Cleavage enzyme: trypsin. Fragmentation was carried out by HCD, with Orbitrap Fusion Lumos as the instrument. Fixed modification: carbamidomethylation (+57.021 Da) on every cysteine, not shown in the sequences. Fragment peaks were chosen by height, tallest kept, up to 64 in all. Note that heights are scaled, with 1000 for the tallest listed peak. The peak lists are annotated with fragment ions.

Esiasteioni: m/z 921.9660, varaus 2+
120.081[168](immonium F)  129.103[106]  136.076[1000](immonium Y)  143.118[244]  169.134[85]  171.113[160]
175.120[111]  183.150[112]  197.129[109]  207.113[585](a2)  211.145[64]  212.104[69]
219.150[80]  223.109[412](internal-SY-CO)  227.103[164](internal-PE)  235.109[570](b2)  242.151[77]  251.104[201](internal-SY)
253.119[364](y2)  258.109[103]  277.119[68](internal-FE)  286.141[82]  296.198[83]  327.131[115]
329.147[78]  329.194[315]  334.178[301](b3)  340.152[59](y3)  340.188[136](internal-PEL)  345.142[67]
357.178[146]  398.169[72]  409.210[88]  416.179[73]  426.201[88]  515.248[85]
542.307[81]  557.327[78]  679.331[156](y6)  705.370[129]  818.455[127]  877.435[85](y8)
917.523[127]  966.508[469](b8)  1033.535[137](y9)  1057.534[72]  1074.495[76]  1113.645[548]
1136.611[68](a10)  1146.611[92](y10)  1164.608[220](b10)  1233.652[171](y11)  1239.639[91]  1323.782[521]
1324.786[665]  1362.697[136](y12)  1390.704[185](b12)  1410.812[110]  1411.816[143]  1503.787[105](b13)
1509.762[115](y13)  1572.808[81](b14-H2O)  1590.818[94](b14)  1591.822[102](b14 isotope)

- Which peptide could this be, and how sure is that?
  AYVFESLRPTPELSYA, secure, 99%